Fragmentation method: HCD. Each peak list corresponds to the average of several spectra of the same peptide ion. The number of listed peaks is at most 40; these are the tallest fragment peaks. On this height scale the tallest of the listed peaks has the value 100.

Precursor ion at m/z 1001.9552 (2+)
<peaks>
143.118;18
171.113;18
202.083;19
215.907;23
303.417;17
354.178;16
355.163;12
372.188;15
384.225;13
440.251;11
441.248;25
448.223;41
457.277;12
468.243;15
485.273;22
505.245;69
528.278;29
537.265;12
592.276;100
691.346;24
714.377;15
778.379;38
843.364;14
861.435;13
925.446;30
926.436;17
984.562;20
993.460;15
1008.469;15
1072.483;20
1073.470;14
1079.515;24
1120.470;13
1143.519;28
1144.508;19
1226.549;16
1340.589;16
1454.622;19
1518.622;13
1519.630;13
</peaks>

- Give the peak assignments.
  a2 (143.118), b2 (171.113), internal SN (202.083), b4-18 (354.178), b4-17 (355.163), b4 (372.188), y4-64 (384.225), y5-64 (441.248), y4 (448.223), a5 (457.277), b5-17 (468.243), b5 (485.273), y5 (505.245), y6-64 (528.278), y6 (592.276), y7 (691.346), y8-64 (714.377), y8 (778.379), b8-17 (843.364), y9 (925.446), y9 isotope (926.436), y10 (1072.483), y10 isotope (1073.470), y11-64 (1079.515), y11 (1143.519), y11 isotope (1144.508), y12-64 (1226.549), y13-64 (1340.589)

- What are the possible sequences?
  GISNLNNM[+15.9949]AM[+15.9949]FSVSGPGM[+15.9949]K
Reliability: 0.99

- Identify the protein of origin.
  Bifunctional aspartokinase/homoserine dehydrogenase 1 (thrA, P00561), residues 308 to 326.

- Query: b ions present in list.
  b2, b4 and b5.

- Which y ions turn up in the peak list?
  y4, y5, y6, y7, y8, y9, y10 and y11.